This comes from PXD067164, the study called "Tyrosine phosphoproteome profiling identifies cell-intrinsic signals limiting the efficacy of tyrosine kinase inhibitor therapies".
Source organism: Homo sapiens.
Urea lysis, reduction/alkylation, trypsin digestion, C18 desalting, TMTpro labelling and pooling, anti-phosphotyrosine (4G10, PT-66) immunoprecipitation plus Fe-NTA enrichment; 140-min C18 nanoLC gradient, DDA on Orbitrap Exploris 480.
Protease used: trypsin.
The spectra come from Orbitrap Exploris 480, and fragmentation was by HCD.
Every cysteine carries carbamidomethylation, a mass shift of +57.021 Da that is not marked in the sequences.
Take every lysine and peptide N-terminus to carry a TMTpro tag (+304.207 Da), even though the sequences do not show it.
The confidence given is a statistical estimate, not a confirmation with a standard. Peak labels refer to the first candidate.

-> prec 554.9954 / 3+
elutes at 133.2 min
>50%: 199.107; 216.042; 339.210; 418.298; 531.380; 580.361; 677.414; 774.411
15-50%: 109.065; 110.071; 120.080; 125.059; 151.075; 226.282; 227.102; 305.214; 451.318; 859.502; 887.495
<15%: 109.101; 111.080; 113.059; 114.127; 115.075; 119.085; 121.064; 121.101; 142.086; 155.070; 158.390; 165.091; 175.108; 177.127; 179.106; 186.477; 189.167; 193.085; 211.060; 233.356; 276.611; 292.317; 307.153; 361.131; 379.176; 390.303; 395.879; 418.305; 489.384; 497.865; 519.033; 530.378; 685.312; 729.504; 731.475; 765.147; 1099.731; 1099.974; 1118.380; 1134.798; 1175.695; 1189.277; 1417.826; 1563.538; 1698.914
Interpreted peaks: 199.107: PE-CO internal; 216.042: immonium Y(ph); 227.102: PE internal; 305.214: cleaved tag; 339.210: y3++; 390.303: a1; 418.298: b1; 451.318: y1; 531.380: b2; 580.361: y2; 677.414: y3; 774.411: b3; 859.502: a4; 887.495: b4
Putative peptide: LIY(ph)LVPEK
Estimated confidence: 99%
Not ruled out: none
Modified residues: phosphorylation on Y3 | Chemical formula: C64[13C]14H130N11[15N]4O21P | Precursor mass error: -0.6 ppm | Matched intensity: 57% | Bonds covered: 7 of 7 | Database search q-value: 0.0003 | Source protein: Intersectin-2 (ITSN2, Q9NZM3) | Precursor neutral mass: 1661.964 Da | Residues the ladder does not order: none